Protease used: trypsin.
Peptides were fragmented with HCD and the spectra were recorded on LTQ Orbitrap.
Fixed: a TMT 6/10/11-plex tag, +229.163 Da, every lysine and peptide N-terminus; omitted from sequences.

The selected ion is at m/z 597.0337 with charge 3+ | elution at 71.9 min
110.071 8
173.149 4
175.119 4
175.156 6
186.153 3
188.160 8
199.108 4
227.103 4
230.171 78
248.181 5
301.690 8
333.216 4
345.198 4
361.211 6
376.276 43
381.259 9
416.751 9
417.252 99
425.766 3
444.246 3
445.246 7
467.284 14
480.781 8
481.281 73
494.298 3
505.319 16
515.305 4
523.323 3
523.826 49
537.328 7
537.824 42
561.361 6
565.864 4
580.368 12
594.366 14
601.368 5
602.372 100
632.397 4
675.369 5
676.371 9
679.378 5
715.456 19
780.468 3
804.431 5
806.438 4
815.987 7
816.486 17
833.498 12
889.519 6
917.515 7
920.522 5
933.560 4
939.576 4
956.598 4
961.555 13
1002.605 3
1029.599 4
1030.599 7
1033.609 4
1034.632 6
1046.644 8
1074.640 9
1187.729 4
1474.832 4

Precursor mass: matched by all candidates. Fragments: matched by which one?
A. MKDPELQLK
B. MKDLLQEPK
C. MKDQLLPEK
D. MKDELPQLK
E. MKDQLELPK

The peptide is MKDQLLPEK (C). Per candidate, the matched b and y ions number 5 for A, 9 for B, 15 for C, 5 for D and 10 for E.

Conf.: confident
Ions assigned: 376.276 [y1], 505.319 [y2], 602.372 [y3], 301.690 [y3++], 715.456 [y4], 956.598 [y6], 361.211 [b1], 833.498 [b3], 417.252 [b3++], 961.555 [b4], 481.281 [b4++], 1074.640 [b5], 537.824 [b5++], 1187.729 [b6], 594.366 [b6++], 939.576 [y6-NH3], 333.216 [a1], 933.560 [a4], 1046.644 [a5], 199.108 [int(PE-CO)], 227.103 [int(PE)], 230.171 [intact tag]